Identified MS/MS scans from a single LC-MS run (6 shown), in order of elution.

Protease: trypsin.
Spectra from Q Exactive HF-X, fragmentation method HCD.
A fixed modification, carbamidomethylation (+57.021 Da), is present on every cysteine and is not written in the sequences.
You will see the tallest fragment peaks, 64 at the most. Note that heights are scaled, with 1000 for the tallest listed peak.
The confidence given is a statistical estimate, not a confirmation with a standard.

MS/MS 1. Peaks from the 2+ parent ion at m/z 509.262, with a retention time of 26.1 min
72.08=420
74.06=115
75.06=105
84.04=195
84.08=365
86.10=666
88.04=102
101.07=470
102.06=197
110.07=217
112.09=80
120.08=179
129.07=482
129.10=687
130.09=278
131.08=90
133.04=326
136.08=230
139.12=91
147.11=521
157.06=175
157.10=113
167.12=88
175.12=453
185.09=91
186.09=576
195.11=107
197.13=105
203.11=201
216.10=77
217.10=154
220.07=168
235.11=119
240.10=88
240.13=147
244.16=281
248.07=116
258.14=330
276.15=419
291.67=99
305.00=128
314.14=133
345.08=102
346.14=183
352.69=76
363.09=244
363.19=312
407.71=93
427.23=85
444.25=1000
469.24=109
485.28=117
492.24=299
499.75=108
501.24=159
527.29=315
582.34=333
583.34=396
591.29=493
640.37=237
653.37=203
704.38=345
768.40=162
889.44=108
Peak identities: y4 = 444.25, immonium L/I = 86.10, b3 = 186.09, y5 = 591.29, b2 = 129.07, a2 = 101.07, y1 = 175.12, y6 = 704.38, y5-CH4SO = 527.29, y6-CH4SO = 640.37, immonium Q-NH3 = 84.04, b4 = 314.14, immonium T = 74.06, y7-H2O++ = 407.71, b5 = 427.23, immonium R-NH3 = 112.09, y6++ = 352.69
Likeliest peptide: GAGQIM(ox)PTAR (prob. 98%)
Monoisotopic mass: 1016.5073 Da
Order not fixed by the main ion series: G1-A2, P7-A9

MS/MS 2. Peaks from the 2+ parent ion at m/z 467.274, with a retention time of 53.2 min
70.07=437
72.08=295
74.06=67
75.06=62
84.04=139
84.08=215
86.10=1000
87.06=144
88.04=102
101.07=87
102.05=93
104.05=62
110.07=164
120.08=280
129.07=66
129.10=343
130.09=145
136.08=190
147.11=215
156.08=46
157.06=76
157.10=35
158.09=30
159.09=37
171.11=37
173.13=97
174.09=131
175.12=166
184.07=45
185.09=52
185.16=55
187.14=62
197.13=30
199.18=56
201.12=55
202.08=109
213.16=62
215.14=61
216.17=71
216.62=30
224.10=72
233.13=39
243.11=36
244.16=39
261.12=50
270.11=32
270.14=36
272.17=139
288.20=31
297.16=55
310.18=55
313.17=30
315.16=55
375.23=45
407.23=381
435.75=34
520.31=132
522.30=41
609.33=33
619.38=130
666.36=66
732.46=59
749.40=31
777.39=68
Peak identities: immonium L/I = 86.10, immonium P = 70.07, y3 = 407.23, y1-H2O = 129.10, immonium V = 72.08, immonium K-NH3 = 84.08, y1 = 147.11, immonium Y = 136.08, y1-NH3 = 130.09, a1 = 87.06, y4 = 520.31, a2 = 174.09, y5 = 619.38, b2 = 202.08, SI-CO internal = 173.13, IV internal = 213.16, y6 = 732.46, b3-H2O = 297.16, IV-CO internal = 185.16, y2 = 310.18, SI internal = 201.12, b3 = 315.16, PY internal = 261.12, b2-H2O = 184.07, PY-CO internal = 233.13
Likeliest peptide: NSIVLPYK (prob. 99%)
Monoisotopic mass: 932.5331 Da
Order not fixed by the main ion series: N1-S2

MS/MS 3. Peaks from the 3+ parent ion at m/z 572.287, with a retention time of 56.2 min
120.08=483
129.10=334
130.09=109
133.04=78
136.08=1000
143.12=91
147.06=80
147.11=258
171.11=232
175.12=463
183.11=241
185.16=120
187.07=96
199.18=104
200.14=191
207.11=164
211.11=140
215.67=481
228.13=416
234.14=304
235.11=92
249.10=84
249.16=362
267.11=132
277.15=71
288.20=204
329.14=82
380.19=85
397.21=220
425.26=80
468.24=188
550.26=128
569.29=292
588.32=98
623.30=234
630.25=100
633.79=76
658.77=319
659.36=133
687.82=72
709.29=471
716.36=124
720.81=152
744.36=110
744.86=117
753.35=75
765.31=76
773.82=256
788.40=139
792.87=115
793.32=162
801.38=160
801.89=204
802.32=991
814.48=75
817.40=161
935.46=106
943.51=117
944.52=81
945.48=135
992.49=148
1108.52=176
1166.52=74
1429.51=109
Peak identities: immonium Y = 136.08, immonium F = 120.08, b2 = 228.13, y1-H2O = 129.10, y2 = 234.14, y5 = 569.29, y1 = 147.11, y10++ = 623.30, y3 = 397.21, a2 = 200.14, y4 = 468.24, y9 = 1108.52, y7 = 817.40, y13++ = 801.38, b2-NH3 = 211.11, y8 = 945.48, y6 = 716.36, y12++ 13C = 744.86, y13-NH3++ = 792.87, y12++ = 744.36, y1-NH3 = 130.09, IEH internal = 380.19, b6-NH3 = 753.35, y11++ = 687.82
Likeliest peptide: LNIEHYQTFTAYSK (prob. 99%)
Monoisotopic mass: 1713.8362 Da
Order not fixed by the main ion series: none

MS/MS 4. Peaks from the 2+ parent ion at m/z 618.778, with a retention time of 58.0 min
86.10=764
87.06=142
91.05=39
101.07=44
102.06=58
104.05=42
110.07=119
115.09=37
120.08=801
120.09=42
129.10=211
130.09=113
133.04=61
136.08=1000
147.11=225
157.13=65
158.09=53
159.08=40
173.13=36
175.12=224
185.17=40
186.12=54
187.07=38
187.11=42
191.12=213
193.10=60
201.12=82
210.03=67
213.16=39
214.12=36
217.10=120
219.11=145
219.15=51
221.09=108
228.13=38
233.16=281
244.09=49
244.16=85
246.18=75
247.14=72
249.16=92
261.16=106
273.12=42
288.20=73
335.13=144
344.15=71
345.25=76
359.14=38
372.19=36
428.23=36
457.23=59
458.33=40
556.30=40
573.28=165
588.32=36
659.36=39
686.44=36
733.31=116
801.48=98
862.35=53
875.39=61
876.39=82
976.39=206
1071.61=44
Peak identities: immonium F = 120.08, immonium L/I = 86.10, a2 = 233.16, y1 = 175.12, y7 = 976.39, y4 = 573.28, immonium N = 87.06, y5 = 733.31, b2 = 261.16, immonium C(cam) = 133.04, immonium E = 102.06, y1-NH3 = 158.09, y6 = 862.35, y2-NH3 = 273.12
Likeliest peptide: FLNECPWDR (prob. 99%)
Monoisotopic mass: 1235.5393 Da
Order not fixed by the main ion series: F1-L2, P6-D8

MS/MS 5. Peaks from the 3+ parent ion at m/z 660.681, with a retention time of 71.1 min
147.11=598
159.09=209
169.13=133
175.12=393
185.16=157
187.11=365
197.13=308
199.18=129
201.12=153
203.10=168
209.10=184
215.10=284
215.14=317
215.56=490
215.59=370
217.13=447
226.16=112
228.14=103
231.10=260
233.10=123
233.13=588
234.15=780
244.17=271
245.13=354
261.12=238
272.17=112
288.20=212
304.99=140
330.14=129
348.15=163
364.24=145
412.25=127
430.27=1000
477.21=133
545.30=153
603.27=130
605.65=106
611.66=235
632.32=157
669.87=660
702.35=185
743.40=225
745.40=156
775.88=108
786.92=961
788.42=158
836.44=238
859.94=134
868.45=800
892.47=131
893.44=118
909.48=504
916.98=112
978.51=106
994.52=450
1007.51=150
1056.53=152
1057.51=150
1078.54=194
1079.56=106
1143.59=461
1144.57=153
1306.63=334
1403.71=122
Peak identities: y4 = 430.27, y15++ = 786.92, y16++ = 868.45, y2 = 234.15, y13++ = 669.87, y1 = 147.11, PY-CO internal = 233.13, b8 = 994.52, a2 = 217.13, VS internal = 187.11, b2 = 245.13, PV internal = 197.13, PY internal = 261.12, y17+++ = 611.66, y14++ = 743.40, PYS internal = 348.15, y7 = 745.40, y5 = 545.30, SI internal = 201.12, y16-NH3++ = 859.94, b4-H2O = 477.21, PV-CO internal = 169.13, PYS-H2O internal = 330.14, y4-H2O = 412.25, y17++ = 916.98, b14++ = 775.88
Likeliest peptide: FPYSFPVRPGSSIDPVSK (prob. 99%)
Monoisotopic mass: 1979.0153 Da
Order not fixed by the main ion series: P6-R8, P9-S11, S12-I13, P15-V16

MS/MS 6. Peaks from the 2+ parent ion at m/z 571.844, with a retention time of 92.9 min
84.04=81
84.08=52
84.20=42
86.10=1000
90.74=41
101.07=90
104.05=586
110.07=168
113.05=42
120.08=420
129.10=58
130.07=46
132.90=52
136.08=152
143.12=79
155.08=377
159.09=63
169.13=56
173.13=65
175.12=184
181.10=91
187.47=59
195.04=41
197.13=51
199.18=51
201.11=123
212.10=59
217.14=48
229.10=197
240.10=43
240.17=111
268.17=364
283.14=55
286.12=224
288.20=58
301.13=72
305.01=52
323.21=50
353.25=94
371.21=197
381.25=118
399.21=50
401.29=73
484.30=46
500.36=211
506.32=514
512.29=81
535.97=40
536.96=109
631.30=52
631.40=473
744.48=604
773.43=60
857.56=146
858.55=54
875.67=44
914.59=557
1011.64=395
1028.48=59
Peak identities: immonium L/I = 86.10, y6 = 744.48, immonium M = 104.05, y8 = 914.59, y9++ = 506.32, y5 = 631.40, y9 = 1011.64, PG internal = 155.08, PGL internal = 268.17, b3 = 286.12, y4 = 500.36, a4 = 371.21, b2 = 229.10, y1 = 175.12, y7 = 857.56, a2 = 201.11, PGLL internal = 381.25, b5 = 512.29, y3 = 401.29, y2 = 288.20, b4 = 399.21, a5 = 484.30
Likeliest peptide: MPGLLMVIIR (prob. 99%)
Monoisotopic mass: 1141.6715 Da
Order not fixed by the main ion series: none